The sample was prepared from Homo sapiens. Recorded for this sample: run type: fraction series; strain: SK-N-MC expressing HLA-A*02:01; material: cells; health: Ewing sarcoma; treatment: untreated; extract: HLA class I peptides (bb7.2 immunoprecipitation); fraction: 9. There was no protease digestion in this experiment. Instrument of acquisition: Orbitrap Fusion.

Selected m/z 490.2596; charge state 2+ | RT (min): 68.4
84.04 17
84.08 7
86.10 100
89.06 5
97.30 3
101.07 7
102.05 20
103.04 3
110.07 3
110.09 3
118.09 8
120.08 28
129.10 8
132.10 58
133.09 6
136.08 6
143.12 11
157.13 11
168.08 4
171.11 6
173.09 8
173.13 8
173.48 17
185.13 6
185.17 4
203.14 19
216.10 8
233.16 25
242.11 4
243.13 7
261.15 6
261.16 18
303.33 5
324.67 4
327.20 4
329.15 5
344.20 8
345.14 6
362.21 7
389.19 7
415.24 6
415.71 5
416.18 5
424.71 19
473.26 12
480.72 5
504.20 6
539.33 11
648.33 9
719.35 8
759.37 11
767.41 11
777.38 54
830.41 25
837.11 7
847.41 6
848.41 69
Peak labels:
mz,ion
84.04,E-H2O immonium
86.10,L/I immonium
101.07,Q immonium
102.05,E immonium
120.08,F immonium
132.10,y1
173.09,int TA
185.13,y2-H2O
203.14,y2
216.10,int SQ
233.16,a2
261.16,b2
329.15,int QEA
344.20,b3-H2O
345.14,int SQE
362.21,b3
415.24,b4-H2O
416.18,int ASQE
648.33,b6
719.35,y7
759.37,b7-H2O
777.38,b7
830.41,b8-H2O
848.41,b8
Interpretation: FLTASQEAL (confidence 0.98)
Formula: C44H70N10O15
Share of listed intensity explained: 69%
Cleavages seen: 5 of 8
Taxon: Homo sapiens
Measured neutral mass: 978.505 Da
Residues the ladder does not order: F1-L2, A4-Q6